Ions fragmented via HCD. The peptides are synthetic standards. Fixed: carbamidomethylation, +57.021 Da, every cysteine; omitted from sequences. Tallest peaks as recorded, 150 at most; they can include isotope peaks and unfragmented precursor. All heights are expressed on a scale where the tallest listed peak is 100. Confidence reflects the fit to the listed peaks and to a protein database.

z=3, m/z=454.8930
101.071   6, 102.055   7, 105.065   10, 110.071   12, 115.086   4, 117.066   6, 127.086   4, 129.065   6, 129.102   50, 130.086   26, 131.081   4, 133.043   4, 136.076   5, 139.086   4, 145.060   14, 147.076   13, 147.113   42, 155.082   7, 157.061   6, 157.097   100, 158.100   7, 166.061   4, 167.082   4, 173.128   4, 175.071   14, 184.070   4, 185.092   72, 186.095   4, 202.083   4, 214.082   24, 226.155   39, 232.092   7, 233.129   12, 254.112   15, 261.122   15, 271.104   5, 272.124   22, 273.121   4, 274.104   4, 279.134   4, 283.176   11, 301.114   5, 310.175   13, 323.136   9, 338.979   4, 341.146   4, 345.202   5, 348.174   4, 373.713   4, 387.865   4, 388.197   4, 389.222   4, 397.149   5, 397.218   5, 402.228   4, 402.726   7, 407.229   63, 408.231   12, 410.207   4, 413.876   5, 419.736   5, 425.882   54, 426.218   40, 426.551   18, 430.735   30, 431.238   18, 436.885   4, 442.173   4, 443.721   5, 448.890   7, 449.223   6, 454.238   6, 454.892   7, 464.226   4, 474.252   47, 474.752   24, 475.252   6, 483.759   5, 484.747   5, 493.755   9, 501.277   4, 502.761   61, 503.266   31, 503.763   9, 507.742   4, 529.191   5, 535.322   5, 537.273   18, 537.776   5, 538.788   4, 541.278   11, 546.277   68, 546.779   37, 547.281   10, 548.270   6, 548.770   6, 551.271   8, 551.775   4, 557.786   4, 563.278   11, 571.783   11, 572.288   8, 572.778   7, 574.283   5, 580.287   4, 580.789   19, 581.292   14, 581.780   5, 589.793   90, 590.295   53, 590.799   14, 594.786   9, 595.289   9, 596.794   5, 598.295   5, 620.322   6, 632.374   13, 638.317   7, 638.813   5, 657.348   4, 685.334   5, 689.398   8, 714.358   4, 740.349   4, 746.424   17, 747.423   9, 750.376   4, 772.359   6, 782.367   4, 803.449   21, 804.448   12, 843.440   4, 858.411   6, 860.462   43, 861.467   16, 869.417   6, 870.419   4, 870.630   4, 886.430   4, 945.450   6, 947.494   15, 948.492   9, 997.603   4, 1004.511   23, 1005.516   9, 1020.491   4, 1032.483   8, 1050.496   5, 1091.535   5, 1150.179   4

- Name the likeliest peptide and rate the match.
  SPSSGSGGGGPKPYK (almost certain)

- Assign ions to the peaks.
  117.066 -> int(SG-CO), 127.086 -> int(GP-CO), 129.102 -> y_1-H2O, 130.086 -> y_1-NH3, 136.076 -> imm Y, 145.060 -> int(SG), 147.076 -> y_2-NH3++, 147.113 -> y_1, 155.082 -> int(GP), 157.061 -> int(SS-H2O), 157.097 -> a_2, 158.100 -> a_2 isotope, 167.082 -> b_2-H2O, 175.071 -> int(SS), 184.070 -> int(GSG-H2O), 185.092 -> b_2, 186.095 -> b_2 isotope, 202.083 -> int(GSG), 214.082 -> int(SSG-H2O), 226.155 -> int(PK), 232.092 -> int(SSG), 233.129 -> int(PY-CO), 254.112 -> b_3-H2O, 261.122 -> int(PY), 272.124 -> b_3, 283.176 -> int(GPK), 310.175 -> y_2, 341.146 -> b_4-H2O, 345.202 -> y_6++, 373.713 -> y_7++, 402.228 -> y_8++, 407.229 -> y_3, 408.231 -> y_3 isotope, 425.882 -> y_14+++, 426.218 -> y_14+++ isotope, 426.551 -> y_14+++ 2nd isotope, 430.735 -> y_9++, 431.238 -> y_9++ isotope, 448.890 -> precursor-H2O+++, 449.223 -> precursor-H2O+++ isotope, 454.892 -> precursor+++, 474.252 -> y_10++, 474.752 -> y_10++ isotope, 475.252 -> y_10++ 2nd isotope, 493.755 -> y_11-H2O++, 502.761 -> y_11++, 503.266 -> y_11++ isotope, 503.763 -> y_11++ 2nd isotope, 535.322 -> y_4, 537.273 -> y_12-H2O++, 537.776 -> y_12-H2O++ isotope, 546.277 -> y_12++, 546.779 -> y_12++ isotope, 547.281 -> y_12++ 2nd isotope, 580.789 -> y_13-H2O++, 581.292 -> y_13-H2O++ isotope, 589.793 -> y_13++, 590.295 -> y_13++ isotope, 590.799 -> y_13++ 2nd isotope, 632.374 -> y_5, 638.317 -> y_14++, 638.813 -> y_14++ isotope, 689.398 -> y_6, 746.424 -> y_7, 747.423 -> y_7 isotope, 843.440 -> y_9-NH3, 860.462 -> y_9, 861.467 -> y_9 isotope, 947.494 -> y_10, 948.492 -> y_10 isotope, 1004.511 -> y_11, 1005.516 -> y_11 isotope